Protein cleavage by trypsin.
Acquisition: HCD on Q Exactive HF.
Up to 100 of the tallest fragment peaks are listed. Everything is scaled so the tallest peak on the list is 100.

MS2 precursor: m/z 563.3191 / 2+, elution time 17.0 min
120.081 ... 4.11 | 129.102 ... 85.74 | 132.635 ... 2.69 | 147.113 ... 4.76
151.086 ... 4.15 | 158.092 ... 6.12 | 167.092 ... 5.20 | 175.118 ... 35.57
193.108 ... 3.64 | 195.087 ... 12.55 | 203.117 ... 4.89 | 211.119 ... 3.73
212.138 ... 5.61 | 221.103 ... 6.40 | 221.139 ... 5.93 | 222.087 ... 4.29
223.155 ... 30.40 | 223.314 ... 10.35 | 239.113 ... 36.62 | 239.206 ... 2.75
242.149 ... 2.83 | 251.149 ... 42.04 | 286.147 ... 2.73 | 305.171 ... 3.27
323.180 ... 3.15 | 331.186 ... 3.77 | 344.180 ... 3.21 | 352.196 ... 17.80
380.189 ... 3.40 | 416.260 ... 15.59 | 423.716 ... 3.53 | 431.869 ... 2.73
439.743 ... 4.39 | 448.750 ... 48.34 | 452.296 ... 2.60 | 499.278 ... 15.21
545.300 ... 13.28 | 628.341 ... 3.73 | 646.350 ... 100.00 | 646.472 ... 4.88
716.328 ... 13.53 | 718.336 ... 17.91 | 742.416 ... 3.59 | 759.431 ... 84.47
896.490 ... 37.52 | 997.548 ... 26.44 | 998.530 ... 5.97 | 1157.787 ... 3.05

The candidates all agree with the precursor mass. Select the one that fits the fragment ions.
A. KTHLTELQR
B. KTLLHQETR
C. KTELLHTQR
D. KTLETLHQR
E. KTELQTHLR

A - KTHLTELQR.

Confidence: confident
Explained peaks: 158.092 [y(1)-NH3], 175.118 [y(1)], 211.119 [internal TH-CO], 212.138 [b(2)-H2O], 221.103 [internal TH-H2O], 223.155 [internal HL-CO], 239.113 [internal TH], 242.149 [internal LQ], 251.149 [internal HL], 286.147 [y(2)-NH3], 344.180 [internal LTE], 352.196 [internal THL], 416.260 [y(3)], 439.743 [y(7)-H2O++], 448.750 [y(7)++], 499.278 [y(8)++], 545.300 [y(4)], 628.341 [y(5)-H2O], 646.350 [y(5)], 759.431 [y(6)], 896.490 [y(7)], 997.548 [y(8)]